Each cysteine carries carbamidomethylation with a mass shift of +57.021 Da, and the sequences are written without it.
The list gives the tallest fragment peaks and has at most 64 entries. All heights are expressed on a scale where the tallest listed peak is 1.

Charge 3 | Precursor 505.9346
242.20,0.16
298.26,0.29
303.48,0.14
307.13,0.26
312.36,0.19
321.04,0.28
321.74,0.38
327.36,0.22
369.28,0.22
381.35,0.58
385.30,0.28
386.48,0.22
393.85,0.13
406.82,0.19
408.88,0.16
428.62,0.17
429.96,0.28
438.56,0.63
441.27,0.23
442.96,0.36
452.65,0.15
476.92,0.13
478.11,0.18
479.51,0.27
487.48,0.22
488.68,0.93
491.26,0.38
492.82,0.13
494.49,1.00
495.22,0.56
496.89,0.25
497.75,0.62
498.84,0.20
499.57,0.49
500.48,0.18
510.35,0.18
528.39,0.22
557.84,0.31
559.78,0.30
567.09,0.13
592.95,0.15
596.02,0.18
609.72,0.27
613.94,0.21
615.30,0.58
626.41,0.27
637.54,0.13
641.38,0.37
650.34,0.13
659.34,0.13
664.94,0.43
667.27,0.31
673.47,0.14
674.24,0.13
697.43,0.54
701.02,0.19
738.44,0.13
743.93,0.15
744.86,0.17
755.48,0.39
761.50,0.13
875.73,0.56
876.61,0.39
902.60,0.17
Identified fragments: b7-H2O(2+) = 312.36, b4 = 327.36, y6(2+) = 381.35, y3 = 385.30, y7(2+) = 438.56, b5 = 441.27, b9-H2O(2+) = 442.96, y8(2+) = 495.22, b6-H2O = 510.35, b6 = 528.39, b12(2+) = 615.30, b7 = 641.38, y12(2+) = 673.47, b8 = 755.48, y6 = 761.50, b9 = 902.60
Rank 1: VAGVNSLNFDNPIR
ID confidence: very high, 99%
PTMs: none
Precursor error: -1.4 ppm
Matched intensity: 28%
Bond coverage: 9 of 13
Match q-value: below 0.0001
Observed mass: 1514.782 Da

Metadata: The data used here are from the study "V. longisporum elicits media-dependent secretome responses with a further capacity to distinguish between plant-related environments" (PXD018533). Sample source (organism): Verticillium longisporum. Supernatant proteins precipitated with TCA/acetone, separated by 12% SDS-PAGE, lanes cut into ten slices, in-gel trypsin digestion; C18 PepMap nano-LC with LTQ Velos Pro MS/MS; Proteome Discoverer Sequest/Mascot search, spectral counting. The sample: strain: Vl43; material: culture supernatant (exoproteome); medium: simulated xylem medium; time: 4 days in test medium after 4 days pre-culture. The protease used was trypsin. Spectra from LTQ Orbitrap Velos, fragmentation method CID. Expect fragment mass errors of up to 0.5 m/z.